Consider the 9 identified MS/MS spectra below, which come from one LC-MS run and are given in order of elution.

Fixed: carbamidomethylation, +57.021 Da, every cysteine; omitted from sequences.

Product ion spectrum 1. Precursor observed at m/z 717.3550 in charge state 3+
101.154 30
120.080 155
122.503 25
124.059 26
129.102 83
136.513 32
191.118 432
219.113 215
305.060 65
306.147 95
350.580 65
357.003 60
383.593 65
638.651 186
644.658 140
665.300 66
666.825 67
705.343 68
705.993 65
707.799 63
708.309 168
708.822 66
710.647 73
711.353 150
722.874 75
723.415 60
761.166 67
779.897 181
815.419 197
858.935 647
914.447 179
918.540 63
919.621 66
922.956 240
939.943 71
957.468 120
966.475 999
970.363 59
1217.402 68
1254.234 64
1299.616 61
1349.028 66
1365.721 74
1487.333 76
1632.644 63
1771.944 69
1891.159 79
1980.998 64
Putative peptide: AFSQSANLTQHHRTHTGEK, probability 90%
Modifications: none | Mass error: +0.9 ppm
Ion assignments: [(722.87, "y(12)++"), (779.90, "y(13)++ +N"), (815.42, "y(14)++ +A"), (922.96, "y(16)++ +QS"), (966.48, "y(17)++ +S"), (219.11, "b(2) +AF"), (306.15, "b(3) +S"), (858.94, "b(15)++"), (129.10, "y(1)-H2O"), (914.45, "y(16)-NH3++"), (957.47, "y(17)-H2O++"), (191.12, "a(2)"), (711.35, "precursor-H2O+++"), (120.08, "immonium F")]

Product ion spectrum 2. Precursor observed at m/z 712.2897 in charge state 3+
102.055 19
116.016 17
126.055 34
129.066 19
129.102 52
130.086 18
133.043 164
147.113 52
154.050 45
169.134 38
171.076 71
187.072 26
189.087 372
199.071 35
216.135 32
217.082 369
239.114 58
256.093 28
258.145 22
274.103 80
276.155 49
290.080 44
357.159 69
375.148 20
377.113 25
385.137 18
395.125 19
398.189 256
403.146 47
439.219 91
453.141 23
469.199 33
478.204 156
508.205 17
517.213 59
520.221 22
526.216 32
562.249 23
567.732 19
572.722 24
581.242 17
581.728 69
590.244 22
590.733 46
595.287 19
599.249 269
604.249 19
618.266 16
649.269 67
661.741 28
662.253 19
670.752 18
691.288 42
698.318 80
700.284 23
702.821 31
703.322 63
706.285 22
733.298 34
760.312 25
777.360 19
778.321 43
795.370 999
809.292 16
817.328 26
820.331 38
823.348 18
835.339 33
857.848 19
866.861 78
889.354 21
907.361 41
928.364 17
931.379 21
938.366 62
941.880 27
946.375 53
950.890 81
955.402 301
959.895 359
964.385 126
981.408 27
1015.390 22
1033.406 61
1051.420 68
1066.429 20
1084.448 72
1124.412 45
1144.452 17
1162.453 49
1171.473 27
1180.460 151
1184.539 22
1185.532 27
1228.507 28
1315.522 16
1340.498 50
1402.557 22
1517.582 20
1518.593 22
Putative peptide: SEGESKDSSGSECPVCYEK, probability 99%
Modifications: only the fixed ones | Mass error: +0.3 ppm
Ion assignments: [(147.11, "y(1) +K"), (276.16, "y(2) +E"), (439.22, "y(3) +Y"), (599.25, "y(4) +C"), (698.32, "y(5) +V"), (795.37, "y(6) +P"), (398.19, "y(6)++"), (955.40, "y(7) +C"), (478.20, "y(7)++"), (1084.45, "y(8) +E"), (1171.47, "y(9) +S"), (1228.51, "y(10) +G"), (1315.52, "y(11) +S"), (1402.56, "y(12) +S"), (1517.58, "y(13) +D"), (823.35, "y(14)++ +K"), (866.86, "y(15)++ +S"), (931.38, "y(16)++ +E"), (959.90, "y(17)++ +G"), (217.08, "b(2) +SE"), (274.10, "b(3) +G"), (403.15, "b(4) +E"), (733.30, "b(7) +SKD"), (820.33, "b(8) +S"), (907.36, "b(9) +S"), (964.39, "b(10) +G"), (1051.42, "b(11) +S"), (526.22, "b(11)++"), (1180.46, "b(12) +E"), (590.73, "b(12)++"), (1340.50, "b(13) +C"), (670.75, "b(13)++"), (129.10, "y(1)-H2O"), (130.09, "y(1)-NH3"), (258.15, "y(2)-H2O"), (581.24, "y(4)-H2O"), (777.36, "y(6)-H2O"), (938.37, "y(7)-NH3"), (469.20, "y(7)-H2O++"), (1066.43, "y(8)-H2O"), (649.27, "y(11)-H2O++"), (857.85, "y(15)-H2O++"), (950.89, "y(17)-H2O++"), (199.07, "b(2)-H2O"), (256.09, "b(3)-H2O"), (385.14, "b(4)-H2O"), (889.35, "b(9)-H2O"), (946.38, "b(10)-H2O"), (1033.41, "b(11)-H2O"), (1162.45, "b(12)-H2O"), (581.73, "b(12)-H2O++"), (661.74, "b(13)-H2O++"), (1518.59, "b(15)-H2O"), (189.09, "a(2)"), (706.29, "precursor-H2O+++"), (187.07, "internal-EG"), (216.14, "internal-SK"), (290.08, "internal-EC"), (357.16, "internal-CPV"), (377.11, "internal-SEC"), (453.14, "internal-CYE"), (520.22, "internal-PVCY"), (102.06, "immonium E"), (133.04, "immonium C(cam)")]

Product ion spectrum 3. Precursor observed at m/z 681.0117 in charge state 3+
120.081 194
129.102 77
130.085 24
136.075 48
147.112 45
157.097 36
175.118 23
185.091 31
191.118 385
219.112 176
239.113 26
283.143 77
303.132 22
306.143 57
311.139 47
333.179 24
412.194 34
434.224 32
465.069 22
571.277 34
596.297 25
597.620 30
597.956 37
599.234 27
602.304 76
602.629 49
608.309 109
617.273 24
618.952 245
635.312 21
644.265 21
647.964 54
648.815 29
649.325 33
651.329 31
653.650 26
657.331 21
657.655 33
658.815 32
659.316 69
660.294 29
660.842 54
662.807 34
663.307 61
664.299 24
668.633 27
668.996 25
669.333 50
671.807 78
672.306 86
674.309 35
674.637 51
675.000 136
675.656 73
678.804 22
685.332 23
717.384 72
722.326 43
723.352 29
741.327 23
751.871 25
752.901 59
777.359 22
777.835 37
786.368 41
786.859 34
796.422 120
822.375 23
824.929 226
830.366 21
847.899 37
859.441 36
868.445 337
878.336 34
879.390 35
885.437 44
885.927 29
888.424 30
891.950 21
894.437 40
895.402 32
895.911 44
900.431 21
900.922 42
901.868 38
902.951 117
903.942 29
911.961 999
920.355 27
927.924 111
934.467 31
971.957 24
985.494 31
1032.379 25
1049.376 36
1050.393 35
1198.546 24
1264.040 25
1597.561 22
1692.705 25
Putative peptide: AFSSGSALTNHQRIHTGEK, probability 99%
Modifications: none | Mass error: -0.2 ppm
Ion assignments: [(147.11, "y(1) +K"), (333.18, "y(3) +GE"), (434.22, "y(4) +T"), (571.28, "y(5) +H"), (660.84, "y(11)++"), (717.38, "y(12)++ +L"), (752.90, "y(13)++ +A"), (796.42, "y(14)++ +S"), (824.93, "y(15)++ +G"), (868.45, "y(16)++ +S"), (911.96, "y(17)++ +S"), (608.31, "y(17)+++"), (985.49, "y(18)++ +F"), (657.33, "y(18)+++"), (219.11, "b(2) +AF"), (306.14, "b(3) +S"), (129.10, "y(1)-H2O"), (130.09, "y(1)-NH3"), (859.44, "y(16)-H2O++"), (902.95, "y(17)-H2O++"), (191.12, "a(2)"), (239.11, "internal-HT"), (303.13, "internal-SGSA"), (120.08, "immonium F")]

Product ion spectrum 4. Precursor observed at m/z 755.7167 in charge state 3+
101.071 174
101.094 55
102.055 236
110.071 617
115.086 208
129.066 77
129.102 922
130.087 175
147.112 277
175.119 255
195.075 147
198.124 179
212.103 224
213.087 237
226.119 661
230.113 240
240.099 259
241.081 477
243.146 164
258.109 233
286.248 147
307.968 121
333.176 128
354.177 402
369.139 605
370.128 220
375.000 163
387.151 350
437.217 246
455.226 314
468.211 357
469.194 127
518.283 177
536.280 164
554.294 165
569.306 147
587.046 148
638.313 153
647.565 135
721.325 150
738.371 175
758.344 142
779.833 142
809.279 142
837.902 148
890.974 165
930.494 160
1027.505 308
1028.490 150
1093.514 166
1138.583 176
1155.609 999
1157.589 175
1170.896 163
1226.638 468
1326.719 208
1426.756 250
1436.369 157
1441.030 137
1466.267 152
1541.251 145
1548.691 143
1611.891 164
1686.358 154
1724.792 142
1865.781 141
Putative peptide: QEEVPQQTVAPQQQRHSFK, probability 90%
Modifications: none | Mass error: -0.7 ppm
Ion assignments: [(147.11, "y(1) +K"), (930.49, "y(7)"), (1155.61, "y(9) +PQ"), (1226.64, "y(10) +A"), (1426.76, "y(12) +TV"), (258.11, "b(2) +QE"), (387.15, "b(3) +E"), (129.10, "y(1)-H2O"), (130.09, "y(1)-NH3"), (1138.58, "y(9)-NH3"), (569.31, "y(9)-H2O++"), (240.10, "b(2)-H2O"), (241.08, "b(2)-NH3"), (369.14, "b(3)-H2O"), (370.13, "b(3)-NH3"), (468.21, "b(4)-H2O"), (469.19, "b(4)-NH3"), (1093.51, "b(10)-NH3"), (101.07, "a(1)"), (230.11, "a(2)"), (198.12, "internal-PQ-CO"), (226.12, "internal-PQ"), (354.18, "internal-PQQ"), (455.23, "internal-PQQT"), (554.29, "internal-PQQTV"), (102.06, "immonium E"), (110.07, "immonium H")]

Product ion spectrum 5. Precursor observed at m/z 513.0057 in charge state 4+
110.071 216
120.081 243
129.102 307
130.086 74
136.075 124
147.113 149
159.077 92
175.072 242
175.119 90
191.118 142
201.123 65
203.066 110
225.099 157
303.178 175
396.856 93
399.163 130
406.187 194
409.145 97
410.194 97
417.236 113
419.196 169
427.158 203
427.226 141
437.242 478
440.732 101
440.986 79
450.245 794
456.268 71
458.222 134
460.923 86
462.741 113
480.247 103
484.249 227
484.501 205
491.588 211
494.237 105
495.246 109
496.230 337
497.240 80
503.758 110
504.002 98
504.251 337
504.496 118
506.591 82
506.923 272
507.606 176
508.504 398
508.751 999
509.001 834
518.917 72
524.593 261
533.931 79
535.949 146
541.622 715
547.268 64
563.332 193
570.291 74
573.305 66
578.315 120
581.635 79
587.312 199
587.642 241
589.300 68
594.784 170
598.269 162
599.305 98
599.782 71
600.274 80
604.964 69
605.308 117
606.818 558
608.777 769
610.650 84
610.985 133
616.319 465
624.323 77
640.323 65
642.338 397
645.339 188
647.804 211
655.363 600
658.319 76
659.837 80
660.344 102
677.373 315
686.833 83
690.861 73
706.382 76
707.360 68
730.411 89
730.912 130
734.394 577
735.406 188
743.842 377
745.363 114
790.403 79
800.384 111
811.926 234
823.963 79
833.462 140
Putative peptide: DSSHPNKAGQGHVGNIFQR, probability 99%
Modifications: none | Mass error: +0.0 ppm
Ion assignments: [(175.12, "y(1) +R"), (303.18, "y(2) +Q"), (450.25, "y(3) +F"), (563.33, "y(4) +I"), (677.37, "y(5) +N"), (734.39, "y(6) +G"), (833.46, "y(7) +V"), (417.24, "y(7)++"), (578.32, "y(10)++ +QGH"), (606.82, "y(11)++ +G"), (642.34, "y(12)++ +A"), (706.38, "y(13)++ +K"), (811.93, "y(15)++ +PN"), (541.62, "y(15)+++"), (587.31, "y(16)+++ +H"), (440.73, "y(16)++++"), (616.32, "y(17)+++ +S"), (645.34, "y(18)+++ +S"), (484.25, "y(18)++++"), (203.07, "b(2) +DS"), (427.16, "b(4) +SH"), (419.20, "b(8)++"), (608.78, "b(12)++"), (406.19, "b(12)+++"), (658.32, "b(13)++ +V"), (686.83, "b(14)++ +G"), (458.22, "b(14)+++"), (743.84, "b(15)++ +N"), (496.23, "b(15)+++"), (800.38, "b(16)++ +I"), (533.93, "b(16)+++"), (660.34, "y(5)-NH3"), (409.15, "b(4)-H2O"), (410.19, "b(8)-H2O++"), (599.78, "b(12)-H2O++"), (600.27, "b(12)-NH3++"), (175.07, "a(2)"), (399.16, "a(4)"), (508.50, "precursor-H2O++++"), (508.75, "precursor-NH3++++"), (225.10, "internal-SH"), (110.07, "immonium H"), (120.08, "immonium F"), (440.99, "y(16)++++ isotope"), (484.50, "y(18)++++ isotope"), (509.00, "precursor-NH3++++ isotope"), (587.64, "y(16)+++ isotope")]

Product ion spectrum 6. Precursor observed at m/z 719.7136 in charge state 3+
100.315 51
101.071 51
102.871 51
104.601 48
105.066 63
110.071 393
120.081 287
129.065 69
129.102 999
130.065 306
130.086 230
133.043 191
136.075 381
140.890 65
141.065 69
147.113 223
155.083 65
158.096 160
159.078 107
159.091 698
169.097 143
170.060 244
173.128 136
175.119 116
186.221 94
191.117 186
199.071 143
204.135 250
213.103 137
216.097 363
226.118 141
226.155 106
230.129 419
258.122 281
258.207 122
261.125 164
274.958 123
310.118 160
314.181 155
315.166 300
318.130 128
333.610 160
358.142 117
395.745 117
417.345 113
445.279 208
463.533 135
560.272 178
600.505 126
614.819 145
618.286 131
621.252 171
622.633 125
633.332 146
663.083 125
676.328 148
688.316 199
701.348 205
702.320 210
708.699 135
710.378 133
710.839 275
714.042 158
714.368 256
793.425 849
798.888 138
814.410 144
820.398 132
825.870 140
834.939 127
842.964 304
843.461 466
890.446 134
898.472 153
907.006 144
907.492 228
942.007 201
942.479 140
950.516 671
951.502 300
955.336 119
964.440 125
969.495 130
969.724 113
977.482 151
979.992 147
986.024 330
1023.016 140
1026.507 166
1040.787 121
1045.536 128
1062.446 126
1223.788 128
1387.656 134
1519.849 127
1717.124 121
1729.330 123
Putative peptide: WASQVSENRPVCKAVIQGK, probability 90%
Modifications: only the fixed ones | Mass error: +1.3 ppm
Ion assignments: [(147.11, "y(1) +K"), (204.14, "y(2) +G"), (445.28, "y(4) +IQ"), (793.43, "y(14)++"), (842.96, "y(15)++ +V"), (907.01, "y(16)++ +Q"), (950.52, "y(17)++ +S"), (986.02, "y(18)++ +A"), (258.12, "b(2) +WA"), (129.10, "y(1)-H2O"), (130.09, "y(1)-NH3"), (314.18, "y(3)-H2O"), (315.17, "y(3)-NH3"), (898.47, "y(16)-NH3++"), (942.01, "y(17)-NH3++"), (798.89, "b(14)-NH3++"), (230.13, "a(2)"), (714.04, "precursor-NH3+++"), (101.07, "immonium Q"), (133.04, "immonium C(cam)"), (159.09, "immonium W"), (843.46, "y(15)++ isotope")]

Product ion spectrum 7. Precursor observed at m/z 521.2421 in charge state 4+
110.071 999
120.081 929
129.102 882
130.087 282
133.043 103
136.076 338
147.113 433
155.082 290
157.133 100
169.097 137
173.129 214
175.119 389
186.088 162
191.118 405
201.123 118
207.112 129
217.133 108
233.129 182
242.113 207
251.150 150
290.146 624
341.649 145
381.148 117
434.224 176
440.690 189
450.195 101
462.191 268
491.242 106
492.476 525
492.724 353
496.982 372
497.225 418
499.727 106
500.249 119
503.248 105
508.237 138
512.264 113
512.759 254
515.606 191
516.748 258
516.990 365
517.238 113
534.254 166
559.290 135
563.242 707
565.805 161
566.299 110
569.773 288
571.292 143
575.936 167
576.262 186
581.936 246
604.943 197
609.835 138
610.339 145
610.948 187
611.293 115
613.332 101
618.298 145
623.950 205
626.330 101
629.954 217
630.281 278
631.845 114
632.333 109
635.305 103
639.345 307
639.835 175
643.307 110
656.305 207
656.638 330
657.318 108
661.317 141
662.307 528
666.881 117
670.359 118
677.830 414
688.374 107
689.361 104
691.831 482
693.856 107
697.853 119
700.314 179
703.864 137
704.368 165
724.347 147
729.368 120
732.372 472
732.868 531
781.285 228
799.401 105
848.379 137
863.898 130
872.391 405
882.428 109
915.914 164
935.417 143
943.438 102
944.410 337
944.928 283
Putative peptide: PPGSPCSIRDAPFHTGDDR, probability 99%
Modifications: only the fixed ones | Mass error: +0.4 ppm
Ion assignments: [(175.12, "y(1) +R"), (290.15, "y(2) +D"), (462.19, "y(4) +GD"), (563.24, "y(5) +T"), (700.31, "y(6) +H"), (944.41, "y(8) +PF"), (508.24, "y(9)++ +A"), (872.39, "y(15)++"), (581.94, "y(15)+++"), (915.91, "y(16)++ +S"), (610.95, "y(16)+++"), (629.95, "y(17)+++ +G"), (662.31, "y(18)+++ +P"), (496.98, "y(18)++++"), (534.25, "b(10)++"), (569.77, "b(11)++ +A"), (618.30, "b(12)++ +P"), (691.83, "b(13)++ +F"), (341.65, "y(6)-H2O++"), (499.73, "y(9)-NH3++"), (863.90, "y(15)-NH3++"), (935.42, "y(17)-H2O++"), (516.75, "precursor-H2O++++"), (516.99, "precursor-NH3++++"), (242.11, "internal-PGS"), (110.07, "immonium H"), (120.08, "immonium F"), (133.04, "immonium C(cam)"), (517.24, "precursor-NH3++++ isotope")]

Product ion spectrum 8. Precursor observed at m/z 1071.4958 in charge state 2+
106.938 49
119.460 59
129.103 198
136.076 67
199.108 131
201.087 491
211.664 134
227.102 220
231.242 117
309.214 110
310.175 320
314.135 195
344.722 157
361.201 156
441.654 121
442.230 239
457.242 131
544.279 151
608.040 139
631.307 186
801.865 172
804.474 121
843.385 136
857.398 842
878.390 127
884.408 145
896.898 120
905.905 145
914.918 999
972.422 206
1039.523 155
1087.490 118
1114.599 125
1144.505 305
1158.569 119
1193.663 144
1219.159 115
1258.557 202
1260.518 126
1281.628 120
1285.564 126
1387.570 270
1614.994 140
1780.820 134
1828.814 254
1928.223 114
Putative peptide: AEIPESKENGTEPESSFYK, probability 99%
Modifications: none | Mass error: -1.4 ppm
Ion assignments: [(310.18, "y(2) +YK"), (457.24, "y(3) +F"), (544.28, "y(4) +S"), (631.31, "y(5) +S"), (857.40, "y(7) +PE"), (1087.49, "y(9) +TE"), (1144.51, "y(10) +G"), (1258.56, "y(11) +N"), (801.87, "y(14)++ +SKE"), (1828.81, "y(16) +PE"), (914.92, "y(16)++"), (201.09, "b(2) +AE"), (843.39, "b(16)++"), (129.10, "y(1)-H2O"), (905.91, "y(16)-H2O++"), (199.11, "internal-PE-CO"), (227.10, "internal-PE"), (314.14, "internal-PES"), (442.23, "internal-PESK"), (136.08, "immonium Y")]

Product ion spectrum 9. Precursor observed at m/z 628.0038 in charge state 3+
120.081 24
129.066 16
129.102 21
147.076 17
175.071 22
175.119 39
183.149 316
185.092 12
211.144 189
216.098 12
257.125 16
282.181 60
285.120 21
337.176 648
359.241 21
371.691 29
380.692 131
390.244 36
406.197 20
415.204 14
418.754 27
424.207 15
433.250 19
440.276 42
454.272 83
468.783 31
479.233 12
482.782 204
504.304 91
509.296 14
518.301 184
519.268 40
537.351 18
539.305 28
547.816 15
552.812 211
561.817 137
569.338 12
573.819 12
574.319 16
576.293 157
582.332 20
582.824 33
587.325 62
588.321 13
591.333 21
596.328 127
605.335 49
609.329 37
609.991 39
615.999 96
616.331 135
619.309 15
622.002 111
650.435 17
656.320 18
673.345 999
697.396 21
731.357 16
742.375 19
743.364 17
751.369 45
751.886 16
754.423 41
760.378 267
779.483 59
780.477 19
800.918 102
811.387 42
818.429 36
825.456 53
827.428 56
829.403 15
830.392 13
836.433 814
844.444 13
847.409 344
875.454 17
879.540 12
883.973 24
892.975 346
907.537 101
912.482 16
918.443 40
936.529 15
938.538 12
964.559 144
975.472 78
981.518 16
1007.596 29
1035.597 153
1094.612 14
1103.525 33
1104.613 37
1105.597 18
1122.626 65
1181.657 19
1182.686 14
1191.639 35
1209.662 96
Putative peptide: PLAVRLEGAGASSPGCALR, probability 99%
Modifications: only the fixed ones | Mass error: +0.3 ppm
Ion assignments: [(175.12, "y(1) +R"), (359.24, "y(3) +AL"), (519.27, "y(4) +C"), (576.29, "y(5) +G"), (673.35, "y(6) +P"), (337.18, "y(6)++"), (760.38, "y(7) +S"), (380.69, "y(7)++"), (847.41, "y(8) +S"), (424.21, "y(8)++"), (918.44, "y(9) +A"), (975.47, "y(10) +G"), (1103.53, "y(12) +GA"), (800.92, "y(16)++"), (836.43, "y(17)++ +A"), (892.98, "y(18)++ +L"), (211.14, "b(2) +PL"), (282.18, "b(3) +A"), (537.35, "b(5) +VR"), (650.44, "b(6) +L"), (779.48, "b(7) +E"), (390.24, "b(7)++"), (418.75, "b(8)++ +G"), (907.54, "b(9) +A"), (454.27, "b(9)++"), (964.56, "b(10) +G"), (482.78, "b(10)++"), (1035.60, "b(11) +A"), (518.30, "b(11)++"), (1122.63, "b(12) +S"), (561.82, "b(12)++"), (1209.66, "b(13) +S"), (605.34, "b(13)++"), (656.32, "y(6)-NH3"), (371.69, "y(7)-H2O++"), (829.40, "y(8)-H2O"), (415.20, "y(8)-H2O++"), (479.23, "y(10)-H2O++"), (827.43, "y(17)-H2O++"), (883.97, "y(18)-H2O++"), (509.30, "b(11)-H2O++"), (1104.61, "b(12)-H2O"), (1105.60, "b(12)-NH3"), (552.81, "b(12)-H2O++"), (1191.64, "b(13)-H2O"), (596.33, "b(13)-H2O++"), (183.15, "a(2)"), (879.54, "a(9)"), (1007.60, "a(11)"), (1181.66, "a(13)"), (622.00, "precursor-H2O+++"), (129.07, "internal-GA"), (147.08, "internal-SS-CO"), (175.07, "internal-SS"), (185.09, "internal-SP"), (216.10, "internal-GAS"), (257.13, "internal-GAGA")]

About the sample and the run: The sample: run type: standard. Fragmentation type: HCD. These are synthetic peptides, not a digest.